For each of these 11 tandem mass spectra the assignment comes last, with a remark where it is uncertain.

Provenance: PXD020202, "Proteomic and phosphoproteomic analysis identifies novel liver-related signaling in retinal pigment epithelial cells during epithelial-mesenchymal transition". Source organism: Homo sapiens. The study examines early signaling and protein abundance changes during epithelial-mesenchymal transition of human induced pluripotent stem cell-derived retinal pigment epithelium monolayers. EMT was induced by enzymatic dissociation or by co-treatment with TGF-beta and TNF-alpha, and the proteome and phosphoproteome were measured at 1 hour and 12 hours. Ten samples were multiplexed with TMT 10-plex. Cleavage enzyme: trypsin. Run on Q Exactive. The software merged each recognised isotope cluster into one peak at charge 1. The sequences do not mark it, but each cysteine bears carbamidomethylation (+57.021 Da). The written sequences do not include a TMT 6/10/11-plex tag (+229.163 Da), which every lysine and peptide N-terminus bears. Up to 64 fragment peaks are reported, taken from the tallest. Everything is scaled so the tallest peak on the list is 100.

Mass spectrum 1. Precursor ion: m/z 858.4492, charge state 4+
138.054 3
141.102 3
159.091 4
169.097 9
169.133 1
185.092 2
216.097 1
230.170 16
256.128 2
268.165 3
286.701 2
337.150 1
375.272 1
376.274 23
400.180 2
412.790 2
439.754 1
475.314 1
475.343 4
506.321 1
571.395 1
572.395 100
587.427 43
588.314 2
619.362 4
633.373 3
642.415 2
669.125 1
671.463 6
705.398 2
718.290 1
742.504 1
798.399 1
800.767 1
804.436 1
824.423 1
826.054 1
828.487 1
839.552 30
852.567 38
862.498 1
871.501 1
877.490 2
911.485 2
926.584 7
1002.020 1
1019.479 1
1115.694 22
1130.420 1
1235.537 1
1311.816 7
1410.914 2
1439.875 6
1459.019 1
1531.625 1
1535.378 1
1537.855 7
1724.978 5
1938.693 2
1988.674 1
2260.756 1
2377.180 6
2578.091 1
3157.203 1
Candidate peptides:
1) KPPAPPS[Phospho]PVQSQS[Phospho]PSTNWSPAVPVK (weak, 60%)
2) KPPAPPS[Phospho]PVQS[Phospho]QSPSTNWSPAVPVK (very weak, 20%)
3) KPPAPPS[Phospho]PVQSQSPST[Phospho]NWSPAVPVK (very weak, 10%)
4) KPPAPPS[Phospho]PVQSQSPS[Phospho]TNWSPAVPVK (very weak, 10%)
The site of the modification is ambiguous.
Protein's organism: Homo sapiens
Peak identities, assuming the first:
138.054 3 none
141.102 3 int. PA-CO
159.091 4 imm. W
169.097 9 int. PA
169.133 1 none
185.092 2 int. PS
216.097 1 int. QS
230.170 16 whole tag
256.128 2 int. SPA
268.165 3 int. PAV
286.701 2 y3++
337.150 1 none
375.272 1 none
376.274 23 y1
400.180 2 int. PSTN
412.790 2 none
439.754 1 none
475.314 1 b5++
475.343 4 y2
506.321 1 none
571.395 1 none
572.395 100 y3
587.427 43 b1
588.314 2 none
619.362 4 none
633.373 3 none
642.415 2 none
669.125 1 none
671.463 6 y4
705.398 2 b9++
718.290 1 none
742.504 1 y5
798.399 1 none
800.767 1 none
804.436 1 b11-NH3++
824.423 1 none
826.054 1 none
828.487 1 none
839.552 30 y6
852.567 38 b4
862.498 1 none
871.501 1 none
877.490 2 none
911.485 2 b13-H3PO4++
926.584 7 y7
1002.020 1 none
1019.479 1 none
1115.694 22 b7-H3PO4
1130.420 1 none
1235.537 1 none
1311.816 7 b9-H3PO4
1410.914 2 none
1439.875 6 b10-H3PO4
1459.019 1 none
1531.625 1 none
1535.378 1 none
1537.855 7 b10
1724.978 5 none
1938.693 2 none
1988.674 1 none
2260.756 1 none
2377.180 6 none
2578.091 1 none
3157.203 1 none

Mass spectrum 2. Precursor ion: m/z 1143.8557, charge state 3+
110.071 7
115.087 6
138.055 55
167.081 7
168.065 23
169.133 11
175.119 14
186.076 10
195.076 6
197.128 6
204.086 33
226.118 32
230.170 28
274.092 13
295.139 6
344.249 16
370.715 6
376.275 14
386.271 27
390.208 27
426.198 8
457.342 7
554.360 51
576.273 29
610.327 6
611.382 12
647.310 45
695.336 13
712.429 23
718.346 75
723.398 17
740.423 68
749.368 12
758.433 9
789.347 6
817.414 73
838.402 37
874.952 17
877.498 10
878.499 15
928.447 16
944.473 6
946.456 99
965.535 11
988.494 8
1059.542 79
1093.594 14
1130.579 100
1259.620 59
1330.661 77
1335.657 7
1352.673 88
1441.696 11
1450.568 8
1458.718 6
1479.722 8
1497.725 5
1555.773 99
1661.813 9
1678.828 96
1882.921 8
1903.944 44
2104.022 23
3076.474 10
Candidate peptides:
1) RVS[Phospho]GEPQQSGDGSLS[Phospho]PQAEAIEVAAGESAGR (strong, 85%)
2) RVS[Phospho]GEPQQSGDGS[Phospho]LSPQAEAIEVAAGESAGR (very weak, 10%)
The site of the modification is ambiguous.
Mods: phosphorylation on S3 and phosphorylation on S15 | Elemental formula: C131[13C]4H224N41[15N]O58P2 | Precursor error: +0.1 ppm | Share of listed intensity explained: 68% | Protein's organism: Homo sapiens
Peak identities, assuming the first:
110.071 7 none
115.087 6 none
138.055 55 none
167.081 7 none
168.065 23 none
169.133 11 none
175.119 14 y1
186.076 10 none
195.076 6 none
197.128 6 none
204.086 33 none
226.118 32 int. PQ
230.170 28 whole tag
274.092 13 none
295.139 6 none
344.249 16 none
370.715 6 b5-H3PO4++
376.275 14 none
386.271 27 b1
390.208 27 y4
426.198 8 int. PQAE
457.342 7 a2
554.360 51 b3-H3PO4
576.273 29 y6
610.327 6 none
611.382 12 b4-H3PO4
647.310 45 y7
695.336 13 none
712.429 23 none
718.346 75 y8
723.398 17 none
740.423 68 b5-H3PO4
749.368 12 none
758.433 9 none
789.347 6 b13-NH3++
817.414 73 y9
838.402 37 b5
874.952 17 none
877.498 10 none
878.499 15 none
928.447 16 y10-H2O
944.473 6 none
946.456 99 y10
965.535 11 b7-H3PO4
988.494 8 none
1059.542 79 y11
1093.594 14 b8-H3PO4
1130.579 100 y12
1259.620 59 y13
1330.661 77 y14
1335.657 7 none
1352.673 88 b11-H3PO4
1441.696 11 y15-NH3
1450.568 8 none
1458.718 6 y15
1479.722 8 none
1497.725 5 none
1555.773 99 y16
1661.813 9 none
1678.828 96 none
1882.921 8 none
1903.944 44 none
2104.022 23 none
3076.474 10 none

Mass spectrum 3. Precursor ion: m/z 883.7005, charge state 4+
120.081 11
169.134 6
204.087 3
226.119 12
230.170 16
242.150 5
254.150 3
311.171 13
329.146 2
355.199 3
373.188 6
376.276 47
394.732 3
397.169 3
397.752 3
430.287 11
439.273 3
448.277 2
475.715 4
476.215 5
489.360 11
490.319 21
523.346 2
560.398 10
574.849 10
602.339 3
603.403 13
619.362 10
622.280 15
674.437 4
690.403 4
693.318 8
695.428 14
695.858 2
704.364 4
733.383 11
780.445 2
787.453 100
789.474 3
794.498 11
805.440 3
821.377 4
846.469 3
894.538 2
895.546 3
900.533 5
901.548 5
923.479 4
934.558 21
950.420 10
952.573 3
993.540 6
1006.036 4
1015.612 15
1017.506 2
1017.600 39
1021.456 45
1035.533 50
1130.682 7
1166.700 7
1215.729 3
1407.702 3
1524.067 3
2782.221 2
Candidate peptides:
1) S[Phospho]PQAQEAPVNIDEGLTGCTIQLLPAQDK (strong, 90%)
Mods: phosphorylation on S1 | Elemental formula: C143[13C]8H250N37[15N]2O53PS | Precursor error: -0.1 ppm | Share of listed intensity explained: 54% | Protein's organism: Homo sapiens
Peak identities:
120.081 11 none
169.134 6 none
204.087 3 none
226.119 12 int. PQ
230.170 16 whole tag
242.150 5 int. IQ
254.150 3 none
311.171 13 int. PVN
329.146 2 int. AQE
355.199 3 none
373.188 6 none
376.276 47 y1
394.732 3 none
397.169 3 b1
397.752 3 none
430.287 11 none
439.273 3 none
448.277 2 none
475.715 4 none
476.215 5 b2-H2O
489.360 11 none
490.319 21 none
523.346 2 none
560.398 10 none
574.849 10 none
602.339 3 y3-NH3
603.403 13 none
619.362 10 y3
622.280 15 b3
674.437 4 none
690.403 4 y4
693.318 8 b4
695.428 14 none
695.858 2 none
704.364 4 none
733.383 11 none
780.445 2 none
787.453 100 y5
789.474 3 none
794.498 11 none
805.440 3 none
821.377 4 b5
846.469 3 none
894.538 2 none
895.546 3 none
900.533 5 y6
901.548 5 none
923.479 4 b7-H3PO4
934.558 21 none
950.420 10 b6
952.573 3 none
993.540 6 none
1006.036 4 none
1015.612 15 none
1017.506 2 none
1017.600 39 none
1021.456 45 b7
1035.533 50 y17-H2O++
1130.682 7 none
1166.700 7 none
1215.729 3 none
1407.702 3 none
1524.067 3 none
2782.221 2 none

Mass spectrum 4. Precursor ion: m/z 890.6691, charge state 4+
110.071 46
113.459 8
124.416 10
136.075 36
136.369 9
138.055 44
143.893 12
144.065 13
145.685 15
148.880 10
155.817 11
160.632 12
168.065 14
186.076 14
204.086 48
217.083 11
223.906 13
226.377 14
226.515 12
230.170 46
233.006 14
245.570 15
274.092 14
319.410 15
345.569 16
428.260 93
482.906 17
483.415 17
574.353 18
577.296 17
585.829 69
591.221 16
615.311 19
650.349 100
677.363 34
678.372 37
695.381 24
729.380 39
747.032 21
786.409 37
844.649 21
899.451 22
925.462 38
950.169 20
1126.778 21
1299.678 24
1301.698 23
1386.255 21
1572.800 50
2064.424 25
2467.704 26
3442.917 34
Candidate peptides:
1) ERPISMINEASNY[Phospho]NVTSDYAVHPM[Oxidation]SPVGR (weak, 45%)
2) ERPISMINEASNYNVTSDY[Phospho]AVHPM[Oxidation]SPVGR (very weak, 10%)
The site of the modification is ambiguous.
Peak identities, assuming the first:
110.071 46 imm. H
113.459 8 none
124.416 10 none
136.075 36 imm. Y
136.369 9 none
138.055 44 none
143.893 12 none
144.065 13 none
145.685 15 none
148.880 10 none
155.817 11 none
160.632 12 none
168.065 14 none
186.076 14 none
204.086 48 none
217.083 11 none
223.906 13 none
226.377 14 none
226.515 12 none
230.170 46 whole tag
233.006 14 none
245.570 15 none
274.092 14 none
319.410 15 none
345.569 16 none
428.260 93 y4
482.906 17 none
483.415 17 none
574.353 18 none
577.296 17 none
585.829 69 b8++
591.221 16 none
615.311 19 y11++
650.349 100 b9++
677.363 34 b10-NH3++
678.372 37 none
695.381 24 y7-CH4SO
729.380 39 b11++
747.032 21 none
786.409 37 b12++
844.649 21 none
899.451 22 none
925.462 38 none
950.169 20 none
1126.778 21 none
1299.678 24 b9
1301.698 23 none
1386.255 21 none
1572.800 50 none
2064.424 25 none
2467.704 26 none
3442.917 34 none

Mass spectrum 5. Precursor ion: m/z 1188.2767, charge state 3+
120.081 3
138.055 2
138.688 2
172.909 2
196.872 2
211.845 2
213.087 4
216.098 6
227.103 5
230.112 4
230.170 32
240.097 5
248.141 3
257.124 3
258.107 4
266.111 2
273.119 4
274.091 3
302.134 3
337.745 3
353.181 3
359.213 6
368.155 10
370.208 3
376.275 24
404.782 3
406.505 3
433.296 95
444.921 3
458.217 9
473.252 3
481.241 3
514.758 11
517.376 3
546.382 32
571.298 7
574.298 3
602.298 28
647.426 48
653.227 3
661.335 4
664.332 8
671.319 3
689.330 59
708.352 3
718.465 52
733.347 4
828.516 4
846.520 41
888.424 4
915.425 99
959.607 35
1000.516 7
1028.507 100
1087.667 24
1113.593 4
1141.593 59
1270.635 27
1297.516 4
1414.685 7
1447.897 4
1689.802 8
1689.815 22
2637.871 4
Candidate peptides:
1) ENESPEILEGSQFVETAEEQQLQATLGK (very strong, 99%)
Mods: only the fixed ones | Elemental formula: C148[13C]8H250N36[15N]2O56 | Precursor error: -0.3 ppm | Share of listed intensity explained: 87% | Protein's organism: Homo sapiens
Peak identities:
120.081 3 imm. F
138.055 2 none
138.688 2 none
172.909 2 none
196.872 2 none
211.845 2 none
213.087 4 none
216.098 6 int. SQ
227.103 5 int. PE
230.112 4 int. EQ-CO
230.170 32 whole tag
240.097 5 int. EQ-H2O
248.141 3 none
257.124 3 int. QQ
258.107 4 int. EQ
266.111 2 none
273.119 4 int. GSQ
274.091 3 none
302.134 3 int. ETA
337.745 3 none
353.181 3 none
359.213 6 b1
368.155 10 none
370.208 3 int. QQL
376.275 24 y1
404.782 3 none
406.505 3 none
433.296 95 y2
444.921 3 none
458.217 9 none
473.252 3 b2
481.241 3 none
514.758 11 none
517.376 3 none
546.382 32 y3
571.298 7 none
574.298 3 a3
602.298 28 b3
647.426 48 y4
653.227 3 none
661.335 4 a4
664.332 8 none
671.319 3 b4-H2O
689.330 59 b4
708.352 3 none
718.465 52 y5
733.347 4 none
828.516 4 y6-H2O
846.520 41 y6
888.424 4 none
915.425 99 b6
959.607 35 y7
1000.516 7 a7
1028.507 100 b7
1087.667 24 y8
1113.593 4 a8
1141.593 59 b8
1270.635 27 b9
1297.516 4 none
1414.685 7 b11
1447.897 4 none
1689.802 8 none
1689.815 22 b13
2637.871 4 none

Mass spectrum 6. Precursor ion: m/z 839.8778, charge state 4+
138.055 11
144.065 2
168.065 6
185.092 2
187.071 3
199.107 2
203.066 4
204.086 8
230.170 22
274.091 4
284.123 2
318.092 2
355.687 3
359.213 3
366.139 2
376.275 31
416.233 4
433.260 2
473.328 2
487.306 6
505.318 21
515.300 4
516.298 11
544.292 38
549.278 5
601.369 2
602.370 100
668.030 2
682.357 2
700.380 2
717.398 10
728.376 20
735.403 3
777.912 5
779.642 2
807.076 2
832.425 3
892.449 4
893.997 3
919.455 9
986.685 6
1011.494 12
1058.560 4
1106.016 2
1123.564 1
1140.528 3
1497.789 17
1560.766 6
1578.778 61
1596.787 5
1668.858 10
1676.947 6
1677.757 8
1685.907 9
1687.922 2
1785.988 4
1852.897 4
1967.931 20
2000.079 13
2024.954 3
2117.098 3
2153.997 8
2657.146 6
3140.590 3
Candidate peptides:
1) EGQPSPADEKGNDS[Phospho]DGEGESDDPEK (very strong, 99%)
Mods: phosphorylation on S14 | Elemental formula: C125[13C]12H214N32[15N]3O60P | Precursor error: -0.0 ppm | Share of listed intensity explained: 66% | Protein's organism: Homo sapiens
Peak identities:
138.055 11 none
144.065 2 none
168.065 6 none
185.092 2 int. PS
187.071 3 int. AD
199.107 2 none
203.066 4 int. SD
204.086 8 none
230.170 22 whole tag
274.091 4 none
284.123 2 int. PAD
318.092 2 int. SDD
355.687 3 none
359.213 3 b1
366.139 2 none
376.275 31 y1
416.233 4 b2
433.260 2 none
473.328 2 none
487.306 6 y2-H2O
505.318 21 y2
515.300 4 none
516.298 11 a3
544.292 38 b3
549.278 5 none
601.369 2 none
602.370 100 y3
668.030 2 none
682.357 2 none
700.380 2 a5
717.398 10 y4
728.376 20 b5
735.403 3 none
777.912 5 b11++
779.642 2 none
807.076 2 none
832.425 3 y5
892.449 4 b13++
893.997 3 none
919.455 9 y6
986.685 6 none
1011.494 12 b8
1058.560 4 none
1106.016 2 b18-H3PO4++
1123.564 1 none
1140.528 3 b9
1497.789 17 b10
1560.766 6 none
1578.778 61 none
1596.787 5 none
1668.858 10 b12
1676.947 6 none
1677.757 8 none
1685.907 9 none
1687.922 2 none
1785.988 4 none
1852.897 4 b14-H3PO4
1967.931 20 b15-H3PO4
2000.079 13 none
2024.954 3 b16-H3PO4
2117.098 3 none
2153.997 8 b17-H3PO4
2657.146 6 b22-H3PO4
3140.590 3 none

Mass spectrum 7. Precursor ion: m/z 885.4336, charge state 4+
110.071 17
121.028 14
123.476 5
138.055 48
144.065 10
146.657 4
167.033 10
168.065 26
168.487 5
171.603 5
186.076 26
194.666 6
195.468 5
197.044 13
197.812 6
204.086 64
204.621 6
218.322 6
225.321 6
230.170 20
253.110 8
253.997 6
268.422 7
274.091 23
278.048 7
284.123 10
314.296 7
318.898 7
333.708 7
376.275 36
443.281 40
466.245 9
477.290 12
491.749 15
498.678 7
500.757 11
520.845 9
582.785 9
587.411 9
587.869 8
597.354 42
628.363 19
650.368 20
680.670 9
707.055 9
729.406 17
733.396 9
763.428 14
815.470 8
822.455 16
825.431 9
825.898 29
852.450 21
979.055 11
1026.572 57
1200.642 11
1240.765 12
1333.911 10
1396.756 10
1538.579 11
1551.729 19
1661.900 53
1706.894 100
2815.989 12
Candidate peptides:
1) SLGYHGSSYSPEGVEPVS[Phospho]PVSSPSLTHDK (strong, 90%)
Mods: phosphorylation on S18 | Elemental formula: C147[13C]8H239N36[15N]2O54P | Precursor error: -0.5 ppm | Share of listed intensity explained: 32% | Protein's organism: Homo sapiens
Peak identities:
110.071 17 imm. H
121.028 14 none
123.476 5 none
138.055 48 none
144.065 10 none
146.657 4 none
167.033 10 none
168.065 26 none
168.487 5 none
171.603 5 none
186.076 26 none
194.666 6 none
195.468 5 none
197.044 13 none
197.812 6 none
204.086 64 none
204.621 6 none
218.322 6 none
225.321 6 none
230.170 20 whole tag
253.110 8 none
253.997 6 none
268.422 7 none
274.091 23 none
278.048 7 none
284.123 10 int. PEG
314.296 7 none
318.898 7 none
333.708 7 none
376.275 36 y1
443.281 40 none
466.245 9 b7++
477.290 12 none
491.749 15 none
498.678 7 none
500.757 11 b8-H2O++
520.845 9 none
582.785 9 none
587.411 9 none
587.869 8 none
597.354 42 none
628.363 19 y3
650.368 20 b4
680.670 9 none
707.055 9 none
729.406 17 y4
733.396 9 y12-H3PO4++
763.428 14 none
815.470 8 none
822.455 16 none
825.431 9 none
825.898 29 b14++
852.450 21 none
979.055 11 none
1026.572 57 y7
1200.642 11 y9
1240.765 12 none
1333.911 10 none
1396.756 10 y11
1538.579 11 none
1551.729 19 b13
1661.900 53 y14-H3PO4
1706.894 100 none
2815.989 12 none

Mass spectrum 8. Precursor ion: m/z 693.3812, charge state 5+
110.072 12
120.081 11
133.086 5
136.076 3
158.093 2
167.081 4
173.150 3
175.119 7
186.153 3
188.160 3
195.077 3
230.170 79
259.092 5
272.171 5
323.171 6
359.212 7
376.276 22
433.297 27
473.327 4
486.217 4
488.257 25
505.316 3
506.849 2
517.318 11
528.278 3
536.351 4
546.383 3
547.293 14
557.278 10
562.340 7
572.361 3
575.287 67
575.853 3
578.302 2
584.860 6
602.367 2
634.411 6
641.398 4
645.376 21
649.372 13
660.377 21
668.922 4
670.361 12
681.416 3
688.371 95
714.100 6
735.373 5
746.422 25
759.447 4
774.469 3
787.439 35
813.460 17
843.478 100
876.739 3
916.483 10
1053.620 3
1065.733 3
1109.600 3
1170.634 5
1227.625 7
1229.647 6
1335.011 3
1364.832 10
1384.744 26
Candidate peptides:
1) EESLVEELS[Phospho]PASEKKPVPPSEGK (strong, 85%)
2) EESLVEELSPAS[Phospho]EKKPVPPSEGK (very weak, 10%)
The site of the modification is ambiguous.
Mods: phosphorylation on S9 | Elemental formula: C139[13C]16H257N30[15N]4O51P | Precursor error: -0.6 ppm | Share of listed intensity explained: 73% | Protein's organism: Homo sapiens
Peak identities, assuming the first:
110.072 12 none
120.081 11 none
133.086 5 none
136.076 3 none
158.093 2 none
167.081 4 none
173.150 3 none
175.119 7 none
186.153 3 none
188.160 3 none
195.077 3 none
230.170 79 whole tag
259.092 5 int. EE
272.171 5 none
323.171 6 none
359.212 7 b1
376.276 22 y1
433.297 27 y2
473.327 4 none
486.217 4 none
488.257 25 b2
505.316 3 none
506.849 2 none
517.318 11 none
528.278 3 none
536.351 4 none
546.383 3 none
547.293 14 a3
557.278 10 b3-H2O
562.340 7 y3
572.361 3 none
575.287 67 b3
575.853 3 none
578.302 2 none
584.860 6 none
602.367 2 none
634.411 6 none
641.398 4 none
645.376 21 int. ASEK
649.372 13 y4
660.377 21 a4
668.922 4 none
670.361 12 b4-H2O
681.416 3 none
688.371 95 b4
714.100 6 none
735.373 5 none
746.422 25 y5
759.447 4 a5
774.469 3 none
787.439 35 b5
813.460 17 none
843.478 100 y6
876.739 3 none
916.483 10 b6
1053.620 3 none
1065.733 3 none
1109.600 3 none
1170.634 5 none
1227.625 7 b9-H3PO4
1229.647 6 none
1335.011 3 none
1364.832 10 none
1384.744 26 none

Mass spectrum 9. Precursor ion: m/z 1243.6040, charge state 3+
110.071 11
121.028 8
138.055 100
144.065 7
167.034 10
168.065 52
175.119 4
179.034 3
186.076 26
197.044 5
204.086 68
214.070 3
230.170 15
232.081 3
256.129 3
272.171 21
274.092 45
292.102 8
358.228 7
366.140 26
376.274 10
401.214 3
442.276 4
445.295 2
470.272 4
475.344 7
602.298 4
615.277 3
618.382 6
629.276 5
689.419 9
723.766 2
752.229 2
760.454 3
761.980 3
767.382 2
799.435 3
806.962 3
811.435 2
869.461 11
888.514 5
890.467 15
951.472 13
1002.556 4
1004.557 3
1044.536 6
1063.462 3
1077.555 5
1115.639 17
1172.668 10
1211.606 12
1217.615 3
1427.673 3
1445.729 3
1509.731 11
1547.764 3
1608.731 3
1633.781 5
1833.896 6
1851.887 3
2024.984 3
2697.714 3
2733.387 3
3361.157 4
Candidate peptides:
1) QFIAAQNLGPASGHGTPASSPSSSSLPSPMS[Phospho]PTPR (moderate, 70%)
2) QFIAAQNLGPASGHGTPASSPSSSSLPS[Phospho]PMSPTPR (very weak, 20%)
The site of the modification is ambiguous.
Protein's organism: Homo sapiens
Peak identities, assuming the first:
110.071 11 imm. H
121.028 8 none
138.055 100 none
144.065 7 none
167.034 10 none
168.065 52 none
175.119 4 y1
179.034 3 none
186.076 26 none
197.044 5 none
204.086 68 none
214.070 3 none
230.170 15 whole tag
232.081 3 none
256.129 3 int. PAS
272.171 21 y2
274.092 45 none
292.102 8 none
358.228 7 b1
366.140 26 none
376.274 10 none
401.214 3 none
442.276 4 none
445.295 2 none
470.272 4 y4
475.344 7 none
602.298 4 none
615.277 3 none
618.382 6 b3
629.276 5 none
689.419 9 b4
723.766 2 none
752.229 2 none
760.454 3 b5
761.980 3 none
767.382 2 y7-H3PO4
799.435 3 none
806.962 3 none
811.435 2 b14++
869.461 11 none
888.514 5 b6
890.467 15 b16++
951.472 13 y9-H3PO4
1002.556 4 b7
1004.557 3 none
1044.536 6 none
1063.462 3 none
1077.555 5 none
1115.639 17 b8
1172.668 10 b9
1211.606 12 none
1217.615 3 none
1427.673 3 none
1445.729 3 none
1509.731 11 y15-H3PO4
1547.764 3 none
1608.731 3 none
1633.781 5 none
1833.896 6 none
1851.887 3 y19-H3PO4
2024.984 3 none
2697.714 3 none
2733.387 3 none
3361.157 4 none

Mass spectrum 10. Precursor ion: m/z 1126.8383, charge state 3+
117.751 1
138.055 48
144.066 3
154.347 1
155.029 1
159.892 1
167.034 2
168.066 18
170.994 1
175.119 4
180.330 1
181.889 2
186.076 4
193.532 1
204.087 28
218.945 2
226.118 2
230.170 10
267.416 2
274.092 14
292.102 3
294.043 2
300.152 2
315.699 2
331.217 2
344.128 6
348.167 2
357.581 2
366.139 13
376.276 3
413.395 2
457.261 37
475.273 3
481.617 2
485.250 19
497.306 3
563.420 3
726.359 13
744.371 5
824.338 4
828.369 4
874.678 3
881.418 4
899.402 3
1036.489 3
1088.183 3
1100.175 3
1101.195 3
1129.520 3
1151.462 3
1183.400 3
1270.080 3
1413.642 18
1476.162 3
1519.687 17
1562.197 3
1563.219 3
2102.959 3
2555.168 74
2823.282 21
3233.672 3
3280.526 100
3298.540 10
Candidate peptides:
1) TGS[Phospho]PGDAPERPPLCDFSEGLSAPMDFYR (strong, 90%)
Mods: phosphorylation on S3 | Elemental formula: C141[13C]4H218N36[15N]O50PS2 | Precursor error: -0.2 ppm | Share of listed intensity explained: 35% | Protein's organism: Homo sapiens
Peak identities:
117.751 1 none
138.055 48 none
144.066 3 none
154.347 1 none
155.029 1 none
159.892 1 none
167.034 2 none
168.066 18 none
170.994 1 none
175.119 4 y1
180.330 1 none
181.889 2 none
186.076 4 none
193.532 1 none
204.087 28 none
218.945 2 none
226.118 2 none
230.170 10 whole tag
267.416 2 none
274.092 14 none
292.102 3 none
294.043 2 none
300.152 2 none
315.699 2 none
331.217 2 b1
344.128 6 int. PMD
348.167 2 none
357.581 2 none
366.139 13 none
376.276 3 none
413.395 2 none
457.261 37 b3-H3PO4
475.273 3 none
481.617 2 none
485.250 19 y3
497.306 3 none
563.420 3 none
726.359 13 b6-H3PO4
744.371 5 none
824.338 4 b6
828.369 4 y6
874.678 3 none
881.418 4 b15-H3PO4++
899.402 3 y7
1036.489 3 none
1088.183 3 none
1100.175 3 none
1101.195 3 none
1129.520 3 y19++
1151.462 3 none
1183.400 3 none
1270.080 3 none
1413.642 18 none
1476.162 3 none
1519.687 17 y13
1562.197 3 none
1563.219 3 none
2102.959 3 none
2555.168 74 y22
2823.282 21 none
3233.672 3 none
3280.526 100 none
3298.540 10 none

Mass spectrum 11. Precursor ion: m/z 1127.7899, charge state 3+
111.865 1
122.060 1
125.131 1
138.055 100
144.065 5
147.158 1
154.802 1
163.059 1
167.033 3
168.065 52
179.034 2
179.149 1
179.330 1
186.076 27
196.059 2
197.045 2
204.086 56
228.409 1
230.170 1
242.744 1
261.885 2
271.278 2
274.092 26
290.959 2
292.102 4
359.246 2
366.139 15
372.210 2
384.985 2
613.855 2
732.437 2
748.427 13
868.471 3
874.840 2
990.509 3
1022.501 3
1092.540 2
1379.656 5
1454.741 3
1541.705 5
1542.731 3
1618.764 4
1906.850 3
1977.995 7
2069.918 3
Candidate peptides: no peptide assigned